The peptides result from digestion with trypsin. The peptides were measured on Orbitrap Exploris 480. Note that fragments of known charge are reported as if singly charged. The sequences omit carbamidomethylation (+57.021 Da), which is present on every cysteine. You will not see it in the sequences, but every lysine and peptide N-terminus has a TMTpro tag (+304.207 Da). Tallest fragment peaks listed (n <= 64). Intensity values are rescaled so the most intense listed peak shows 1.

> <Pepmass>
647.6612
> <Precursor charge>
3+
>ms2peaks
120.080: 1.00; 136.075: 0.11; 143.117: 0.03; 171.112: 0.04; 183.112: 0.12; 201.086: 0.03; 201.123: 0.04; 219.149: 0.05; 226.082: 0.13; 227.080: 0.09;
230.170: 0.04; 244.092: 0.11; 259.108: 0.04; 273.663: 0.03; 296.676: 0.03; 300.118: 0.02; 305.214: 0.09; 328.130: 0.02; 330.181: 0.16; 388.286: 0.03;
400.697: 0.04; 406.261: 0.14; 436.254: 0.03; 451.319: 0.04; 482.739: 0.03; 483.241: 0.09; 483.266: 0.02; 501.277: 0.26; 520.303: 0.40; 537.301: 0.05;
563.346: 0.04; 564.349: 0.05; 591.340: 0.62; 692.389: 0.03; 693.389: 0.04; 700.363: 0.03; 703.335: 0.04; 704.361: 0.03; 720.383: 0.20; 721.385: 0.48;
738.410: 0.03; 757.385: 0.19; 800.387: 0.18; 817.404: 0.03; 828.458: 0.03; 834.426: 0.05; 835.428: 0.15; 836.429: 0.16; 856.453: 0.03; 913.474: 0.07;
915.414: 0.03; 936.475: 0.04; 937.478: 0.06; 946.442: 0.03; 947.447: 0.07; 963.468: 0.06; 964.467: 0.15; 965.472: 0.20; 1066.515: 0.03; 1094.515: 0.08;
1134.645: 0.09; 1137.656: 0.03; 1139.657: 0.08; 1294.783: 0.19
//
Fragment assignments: 501.277 [y4]; 703.335 [y6]; 800.387 [y7]; 400.697 [y7^2]; 915.414 [y8]; 436.254 [b1]; 537.301 [b2]; 700.363 [b3]; 757.385 [b4]; 856.453 [b5]; 913.474 [b6]; 483.266 [y4-H2O]; 828.458 [a5]; 136.075 [imm(Y)]; 305.214 [whole tag]
Rank 1: MTYGVGLDPSDPTQR - 99%
Calculated mass: 1939.9634 Da
Error: -0.8 ppm
Share of listed intensity explained: 17%
Bonds covered: 10 of 14